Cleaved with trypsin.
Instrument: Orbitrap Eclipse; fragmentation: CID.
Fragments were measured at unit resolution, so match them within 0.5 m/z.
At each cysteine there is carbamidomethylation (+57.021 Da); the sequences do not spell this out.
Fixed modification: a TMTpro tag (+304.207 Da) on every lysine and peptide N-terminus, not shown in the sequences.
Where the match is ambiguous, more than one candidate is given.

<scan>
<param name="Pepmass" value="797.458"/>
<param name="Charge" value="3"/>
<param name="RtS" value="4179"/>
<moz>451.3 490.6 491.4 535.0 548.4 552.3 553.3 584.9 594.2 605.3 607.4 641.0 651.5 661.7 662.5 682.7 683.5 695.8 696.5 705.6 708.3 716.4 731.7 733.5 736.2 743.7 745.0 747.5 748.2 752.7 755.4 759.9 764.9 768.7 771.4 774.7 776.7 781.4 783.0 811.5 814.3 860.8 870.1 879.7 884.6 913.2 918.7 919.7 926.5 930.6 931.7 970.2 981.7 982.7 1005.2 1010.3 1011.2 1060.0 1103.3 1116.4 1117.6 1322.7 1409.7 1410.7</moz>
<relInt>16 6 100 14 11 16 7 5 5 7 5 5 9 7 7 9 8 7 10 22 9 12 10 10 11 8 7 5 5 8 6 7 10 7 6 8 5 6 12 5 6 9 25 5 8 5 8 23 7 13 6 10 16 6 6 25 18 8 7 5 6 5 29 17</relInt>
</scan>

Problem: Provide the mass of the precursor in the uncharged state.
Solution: Take the m/z, subtract 1.00728, multiply what remains by 3, and you get 2389.352 Da.

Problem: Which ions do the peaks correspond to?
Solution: 451.3 is y1 | 491.4 is y7^2 | 535.0 is y8^2 | 548.4 is y2 | 605.3 is b9^2 | 607.4 is b3 | 696.5 is b11-H2O^2 | 705.6 is b11^2 | 708.3 is b4 | 716.4 is y4 | 745.0 is b12-H2O^2 | 764.9 is y12^2 | 884.6 is y6 | 981.7 is y7 | 982.7 is y7 isotope | 1322.7 is b10 | 1409.7 is b11 | 1410.7 is b11 isotope

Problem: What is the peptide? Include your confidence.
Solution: QSSTPGSLFLSPPAPAPK - 0.99

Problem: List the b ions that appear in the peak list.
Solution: b3, b4, b9, b10 and b11.